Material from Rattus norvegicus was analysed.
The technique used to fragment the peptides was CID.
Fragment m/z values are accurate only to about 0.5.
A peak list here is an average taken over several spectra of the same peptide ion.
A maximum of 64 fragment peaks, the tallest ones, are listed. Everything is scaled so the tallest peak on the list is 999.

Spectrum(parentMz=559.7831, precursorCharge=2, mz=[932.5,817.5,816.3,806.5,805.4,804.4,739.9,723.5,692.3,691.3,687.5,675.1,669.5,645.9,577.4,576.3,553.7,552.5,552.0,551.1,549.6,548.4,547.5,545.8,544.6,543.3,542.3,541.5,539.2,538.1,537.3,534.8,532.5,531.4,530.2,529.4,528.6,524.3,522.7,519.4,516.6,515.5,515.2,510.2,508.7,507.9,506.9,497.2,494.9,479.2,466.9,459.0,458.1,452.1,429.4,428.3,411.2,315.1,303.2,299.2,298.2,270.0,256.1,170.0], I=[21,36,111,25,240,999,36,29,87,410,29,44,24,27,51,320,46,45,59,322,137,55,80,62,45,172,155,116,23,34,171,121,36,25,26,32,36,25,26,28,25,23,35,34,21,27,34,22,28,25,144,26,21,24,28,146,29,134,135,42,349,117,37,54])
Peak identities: 303.2 y2, 576.3 y5, 691.3 y6, 804.4 y7, 932.5 y8, 466.9 y8²⁺, 315.1 b2, 428.3 b3, 543.3 b4, 687.5 b6, 816.3 b7, 298.2 b2-NH3, 411.2 b3-NH3, 551.1 p-H2O²⁺, 429.4 b3+i, 577.4 y5+i, 692.3 y6+i, 805.4 y7+i
Best candidate: WKIDGSEQR (0.99)
Theoretical neutral mass: 1117.5516 Da
Explained intensity: 63%
Bonds covered: 6 of 8
Source protein: Ig kappa chain C region, A allele (P01836)
Taxon: Rattus norvegicus
Order not fixed by the main ion series: G5-S6, Q8-R9